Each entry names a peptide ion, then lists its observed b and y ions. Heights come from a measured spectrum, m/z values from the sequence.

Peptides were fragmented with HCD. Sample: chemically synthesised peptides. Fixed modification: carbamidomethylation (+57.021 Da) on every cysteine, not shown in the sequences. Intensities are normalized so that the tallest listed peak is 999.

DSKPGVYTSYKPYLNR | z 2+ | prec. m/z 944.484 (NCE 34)
779.407,999 y13²⁺
662.362,541 y5
1304.663,317 y10
1141.600,275 y9
1040.552,212 y8
1557.806,192 y13
790.457,166 y6
843.454,141 y14²⁺
953.520,123 y7
175.119,115 y1
886.970,98 y15²⁺
652.835,98 y10²⁺
1460.753,73 y12
730.880,63 y12²⁺
584.304,56 b6
702.370,56 y11²⁺
289.162,49 y2
402.246,32 y3
331.161,31 b3
1403.732,31 y11
428.214,26 b4
1226.605,23 b11
571.304,23 y9²⁺
565.309,22 y4
520.780,17 y8²⁺
747.367,16 b7
485.235,16 b5
848.415,12 b8
203.066,11 b2

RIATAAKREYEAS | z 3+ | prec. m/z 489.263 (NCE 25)
680.870,999 b12²⁺
645.352,895 b11²⁺
106.050,486 y1
177.087,292 y2
513.314,166 b5
580.830,156 b10²⁺
499.299,91 b9²⁺
442.277,63 b4
584.352,59 b6
434.777,55 b8²⁺
441.719,28 y7²⁺
754.337,27 y6
341.230,27 b3
292.679,22 b6²⁺
306.130,21 y3
882.432,16 y7
512.757,9 y9²⁺
953.469,9 y8
257.161,8 b5²⁺
469.193,7 y4
270.192,6 b2
655.341,5 y12²⁺
221.642,5 b4²⁺

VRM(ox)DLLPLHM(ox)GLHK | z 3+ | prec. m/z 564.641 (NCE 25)
474.758,999 y8²⁺
744.407,984 b6
773.405,415 b13²⁺
631.323,405 b5
948.508,391 y8
738.372,362 y6
147.113,294 y1
587.842,281 y10²⁺
421.234,280 b7²⁺
518.239,241 b4
546.305,126 b9²⁺
954.544,124 b8
372.707,119 b6²⁺
704.876,113 b12²⁺
369.689,96 y6²⁺
851.456,77 y7
531.300,74 y9²⁺
619.823,64 b10²⁺
316.165,61 b5²⁺

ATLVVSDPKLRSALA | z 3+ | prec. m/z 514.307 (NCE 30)
428.274,999 y8²⁺
628.372,877 y12²⁺
578.838,813 y11²⁺
684.914,682 y13²⁺
855.541,260 y8
173.092,245 b2
529.304,192 y10²⁺
630.393,99 y6
1057.600,96 y10
203.139,63 y2
286.176,60 b3
735.438,60 y14²⁺
385.245,57 b4
1156.668,50 y11
485.788,45 y9²⁺
970.568,36 y9
758.488,33 y7
726.433,24 b14²⁺
517.309,24 y5
634.372,20 b12²⁺
379.748,13 y7²⁺

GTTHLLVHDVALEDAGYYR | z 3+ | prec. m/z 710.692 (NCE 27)
572.809,999 b11²⁺
487.756,991 b9²⁺
537.291,642 b10²⁺
873.374,594 y7
1057.495,491 y9
986.458,476 y8
744.331,469 y6
629.304,293 y5
558.267,258 y4
693.872,246 b13²⁺
751.386,198 b14²⁺
722.420,152 b7
430.243,148 b8²⁺
1156.563,130 y10
867.446,120 y15²⁺
1271.590,109 y11
510.267,101 b5
704.828,99 y12²⁺
1144.611,91 b11
786.904,78 b15²⁺
623.351,77 b6
175.119,69 y1
810.904,59 y14²⁺
397.183,55 b4
935.976,53 y16²⁺
815.415,52 b16²⁺
501.246,49 y3
338.182,45 y2
754.362,37 y13²⁺
159.076,35 b2
974.505,30 b9
859.478,29 b8
1073.574,27 b10

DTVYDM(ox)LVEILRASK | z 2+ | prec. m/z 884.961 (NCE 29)
727.390,999 y12²⁺
816.494,827 y7
915.562,689 y8
827.448,464 y14²⁺
574.367,427 y5
687.451,424 y6
461.283,421 y4
776.924,406 y13²⁺
1290.709,362 y11
316.150,331 b3
1175.682,304 y10
1028.646,296 y9
588.344,261 y10²⁺
1453.772,244 y12
854.360,225 b7
217.082,193 b2
305.182,182 y3
645.858,181 y11²⁺
741.276,138 b6
234.145,127 y2
953.428,126 b8
594.241,108 b5
147.113,101 y1
479.214,97 b4
1082.471,72 b9
732.874,22 b12²⁺

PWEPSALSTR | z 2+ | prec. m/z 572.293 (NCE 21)
731.405,999 y7
413.182,730 b3
860.447,694 y8
284.139,545 b2
1046.526,102 y9
523.767,54 y9²⁺
476.283,41 y4
363.199,14 y3
781.388,11 b7
634.352,10 y6
366.206,10 y7²⁺

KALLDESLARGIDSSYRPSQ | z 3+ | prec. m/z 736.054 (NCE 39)
147.076,999 y1
824.390,611 y7
331.161,473 y3
833.413,308 y15²⁺
200.139,266 b2
234.108,237 y2
1109.522,219 y10
890.927,193 y16²⁺
947.469,191 y17²⁺
313.223,190 b3
768.892,189 y14²⁺
1039.529,186 y19²⁺
939.417,151 y8
1004.011,132 y18²⁺
668.834,112 y12²⁺
650.326,78 y5

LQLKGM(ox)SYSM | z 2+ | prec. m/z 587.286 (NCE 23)
932.422,999 y8
242.150,632 b2
237.090,453 y2
937.481,382 b8
512.760,265 b9²⁺
819.338,254 y7
150.058,167 y1
530.744,129 y9²⁺
355.234,124 b3
691.243,122 y6
1024.513,112 b9
469.244,95 b8²⁺
687.386,71 b6
774.418,65 b7
1060.480,50 y9
400.154,40 y3
483.329,34 b4

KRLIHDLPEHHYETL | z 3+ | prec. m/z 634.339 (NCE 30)
438.774,999 b7²⁺
382.232,923 b6²⁺
1025.469,420 y8
763.457,413 b6
233.150,406 y2
834.934,388 b13²⁺
620.352,321 b10²⁺
688.881,321 b11²⁺
324.719,318 b5²⁺
513.238,297 y8²⁺
132.102,239 y1
876.541,215 b7
770.413,207 b12²⁺
569.780,188 y9²⁺
662.314,132 y5
885.458,110 b14²⁺
648.430,110 b5
799.373,83 y6
511.371,76 b4
551.822,53 b9²⁺
487.301,48 b8²⁺

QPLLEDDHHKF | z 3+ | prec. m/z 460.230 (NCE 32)
166.086,999 y1
520.743,394 y8²⁺
294.181,380 y2
431.240,306 y3
284.653,275 y4²⁺
927.396,244 y7
464.201,241 y7²⁺
607.302,221 b10²⁺
568.299,198 y4
342.167,189 y5²⁺
798.353,174 y6
577.285,167 y9²⁺
399.680,124 y6²⁺
683.326,89 y5
1040.480,80 y8
543.254,70 b9²⁺
625.812,40 y10²⁺
226.119,30 b2

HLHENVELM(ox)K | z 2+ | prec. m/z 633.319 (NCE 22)
251.150,999 b2
1015.488,989 y8
564.790,265 y9²⁺
508.247,205 y8²⁺
560.266,203 b9²⁺
859.406,126 b7
878.429,116 y7
972.490,111 b8
407.232,105 y3
294.148,102 y2
749.386,97 y6
486.749,87 b8²⁺
1119.525,77 b9
730.363,67 b6
388.209,66 b3
536.275,64 y4
1128.572,55 y9
147.113,52 y1
517.252,51 b4
430.206,32 b7²⁺
631.295,32 b5
635.343,31 y5

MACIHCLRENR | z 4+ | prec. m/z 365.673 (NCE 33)
492.743,999 y7²⁺
549.285,584 y8²⁺
424.214,463 y6²⁺
289.162,229 y2
629.301,220 y9²⁺
328.831,214 y7³⁺
175.119,173 y1
348.163,101 b8³⁺
419.869,92 y9³⁺
344.198,78 y5²⁺
418.204,64 y3
366.526,29 y8³⁺
443.549,23 y10³⁺
287.656,23 y4²⁺
847.420,18 y6
687.390,12 y5
203.085,11 b2
574.306,10 y4